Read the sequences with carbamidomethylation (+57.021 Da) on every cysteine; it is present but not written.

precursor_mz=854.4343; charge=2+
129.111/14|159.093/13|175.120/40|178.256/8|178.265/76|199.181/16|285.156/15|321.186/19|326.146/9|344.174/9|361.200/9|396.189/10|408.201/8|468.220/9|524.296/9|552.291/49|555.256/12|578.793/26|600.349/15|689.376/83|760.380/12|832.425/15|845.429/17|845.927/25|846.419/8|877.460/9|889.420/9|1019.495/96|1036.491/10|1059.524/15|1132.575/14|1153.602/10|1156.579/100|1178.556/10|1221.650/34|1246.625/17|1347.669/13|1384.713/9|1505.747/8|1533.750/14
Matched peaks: 159.093 is imm(W) | 175.120 is y1 | 285.156 is internal GVQ | 344.174 is y2-NH3 | 361.200 is y2 | 396.189 is b4 | 524.296 is a5 | 552.291 is b5 | 578.793 is y10²⁺ | 689.376 is y5 | 845.429 is precursor-H2O²⁺ | 845.927 is precursor-NH3²⁺ | 1019.495 is b10 | 1059.524 is y9 | 1132.575 is b11 | 1156.579 is y10 | 1246.625 is b12 | 1347.669 is b13 | 1505.747 is a14 | 1533.750 is b14
Proposed sequence: [-17.0265]-QGVQRPPSADLNTWR (confident, 99%)
Mods: cyclisation to pyroglutamate on the N-terminus | Elemental formula: C74H114N24O23 | Error: +3.0 ppm | Bond coverage: 8 of 14 | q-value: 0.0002 | From protein: Hypothetical conserved protein (RHE_CH01997, Q2K8Q4) | Residues: 191-205 | Species: Rhizobium etli | Residues whose order the peaks leave open: Q1-Q4, P7-D10

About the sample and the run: Source species: Rhizobium etli CFN 42. Conditions of this sample: strain: CFN42; material: bacteroids from root nodules; setting: symbiosis with Phaseolus vulgaris; time: 18 days post-inoculation. The proteins had been digested by trypsin. Fragmentation was carried out by HCD, with LTQ as the instrument.